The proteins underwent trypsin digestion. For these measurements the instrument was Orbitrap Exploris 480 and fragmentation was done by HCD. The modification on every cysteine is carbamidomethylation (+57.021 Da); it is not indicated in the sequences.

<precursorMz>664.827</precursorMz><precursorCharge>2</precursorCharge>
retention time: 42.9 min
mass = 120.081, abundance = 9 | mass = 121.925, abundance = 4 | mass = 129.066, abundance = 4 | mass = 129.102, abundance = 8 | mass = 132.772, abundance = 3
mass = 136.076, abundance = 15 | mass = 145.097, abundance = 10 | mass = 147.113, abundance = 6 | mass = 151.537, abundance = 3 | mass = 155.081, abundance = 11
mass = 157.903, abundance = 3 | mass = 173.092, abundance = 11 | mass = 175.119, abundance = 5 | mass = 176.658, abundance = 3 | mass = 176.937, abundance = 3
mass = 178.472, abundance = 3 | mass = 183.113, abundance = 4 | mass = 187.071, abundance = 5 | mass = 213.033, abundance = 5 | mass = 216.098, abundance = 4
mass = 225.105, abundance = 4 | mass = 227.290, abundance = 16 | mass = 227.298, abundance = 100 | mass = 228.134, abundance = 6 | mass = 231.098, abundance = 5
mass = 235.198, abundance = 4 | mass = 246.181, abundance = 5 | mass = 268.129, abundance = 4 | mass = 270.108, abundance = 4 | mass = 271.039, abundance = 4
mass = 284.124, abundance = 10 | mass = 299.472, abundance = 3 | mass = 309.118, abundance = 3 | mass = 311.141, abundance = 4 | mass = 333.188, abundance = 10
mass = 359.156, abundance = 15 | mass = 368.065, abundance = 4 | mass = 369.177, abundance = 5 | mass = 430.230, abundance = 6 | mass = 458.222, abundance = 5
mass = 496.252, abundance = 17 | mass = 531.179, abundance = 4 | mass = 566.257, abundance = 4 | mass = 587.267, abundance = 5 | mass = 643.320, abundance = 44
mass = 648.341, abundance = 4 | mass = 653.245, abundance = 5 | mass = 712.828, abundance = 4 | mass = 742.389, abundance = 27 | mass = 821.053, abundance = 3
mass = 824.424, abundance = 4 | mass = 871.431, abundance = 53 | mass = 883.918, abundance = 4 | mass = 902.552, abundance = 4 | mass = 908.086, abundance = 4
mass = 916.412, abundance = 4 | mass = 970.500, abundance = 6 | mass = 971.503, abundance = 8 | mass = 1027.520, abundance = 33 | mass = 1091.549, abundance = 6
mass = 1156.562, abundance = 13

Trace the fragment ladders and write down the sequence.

The precursor is at m/z 664.827, its charge is 2+, and its neutral mass is 1327.639 Da.

Beginning at water plus a proton (19.018), read the y ions from the C-terminus:
y1 175.119: +156.101 = R
y3 333.188: +158.069 = a gap that may be A + S, or G + T (this step gives no order)
y4 496.252: +163.064 = Y
y5 643.320: +147.068 = F
y6 742.389: +99.069 = V
y7 871.431: +129.042 = E
y8 970.500: +99.069 = V
y9 1027.520: +57.020 = G
y10 1156.562: +129.042 = E
Last y -> MH+ (whole peptide): 172.08 = a gap that may be A + T (this step gives no order)

b ions: N-terminus first, starting mass one proton (1.007):
b2 173.092: +172.085 = a gap that may be A + T (this step gives no order)
b 359.156: +186.064 = a gap that may be W, or A + D, or E + G (this step gives no order)
b 458.222: +99.066 = V
b 587.267: +129.045 = E

The steps fix [172.085 Da]EGVEVFY[158.069 Da]R, where a mass stands for residues that they leave open.

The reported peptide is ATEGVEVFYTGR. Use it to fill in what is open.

AT accounts for the 172.085 gap (calc. 172.085).
TG accounts for the 158.069 gap (calc. 158.069).
The whole peptide comes to 1327.641 Da, against 1327.639 measured.

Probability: 99%
Matched peaks:
  120.081 imm F
  136.076 imm Y
  145.097 a2
  155.081 b2-H2O
  173.092 b2
  175.119 y1
  187.071 internal EG
  231.098 internal TE
  284.124 b3-H2O
  311.141 internal FY
  333.188 y3
  359.156 b4
  430.230 a5
  458.222 b5
  496.252 y4
  587.267 b6
  643.320 y5
  742.389 y6
  871.431 y7
  970.500 y8
  1027.520 y9
  1156.562 y10